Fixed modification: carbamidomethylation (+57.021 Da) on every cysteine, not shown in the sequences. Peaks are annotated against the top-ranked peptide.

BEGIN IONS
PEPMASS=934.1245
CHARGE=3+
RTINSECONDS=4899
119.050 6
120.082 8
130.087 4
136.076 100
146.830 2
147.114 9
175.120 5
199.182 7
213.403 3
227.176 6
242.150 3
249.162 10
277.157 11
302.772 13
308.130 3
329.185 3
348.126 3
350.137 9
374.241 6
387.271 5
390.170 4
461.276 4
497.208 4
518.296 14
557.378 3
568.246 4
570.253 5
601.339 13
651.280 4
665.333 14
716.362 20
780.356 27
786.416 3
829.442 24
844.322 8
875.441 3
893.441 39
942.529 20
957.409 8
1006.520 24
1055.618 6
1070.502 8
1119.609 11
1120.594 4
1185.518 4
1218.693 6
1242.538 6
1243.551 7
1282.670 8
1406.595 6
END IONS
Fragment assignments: y1 at 147.114 | y4 at 374.241 | y5 at 461.276 | y6 at 518.296 | y7 at 665.333 | y8 at 780.356 | y9 at 893.441 | y10 at 1006.520 | y11 at 1119.609 | y12 at 1282.670 | b3 at 350.137 | b4 at 497.208 | b5 at 568.246 | b7 at 844.322 | b8 at 957.409 | b9 at 1070.502 | b10 at 1185.518 | b11 at 1242.538 | y1-NH3 at 130.087 | y8-CH4SO at 716.362 | y9-CH4SO at 829.442 | y9-H2O at 875.441 | y10-CH4SO at 942.529 | y11-CH4SO at 1055.618 | b6-CH4SO at 651.280 | internal LL-CO at 199.182 | internal LL at 227.176 | internal YL-CO at 249.162 | internal YL at 277.157 | internal AM(ox)E at 348.126 | internal M(ox)EL at 390.170 | imm. F at 120.082 | imm. Y at 136.076 | b11 M+1 at 1243.551
Top candidate: ADYFAM(ox)ELLDGYLYLLLDM(ox)GSGGIK
Est. probability: 0.99
Precursor mass error: +4.6 ppm | Share of listed intensity explained: 84% | Backbone bonds with an ion: 18 of 24 | Order taken from the database: A1-Y3, M6-E7, Y12-L13, G22-I24

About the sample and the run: The study covers Mus musculus and Rattus norvegicus. The digest was prepared with trypsin. Note that fragmentation was by HCD.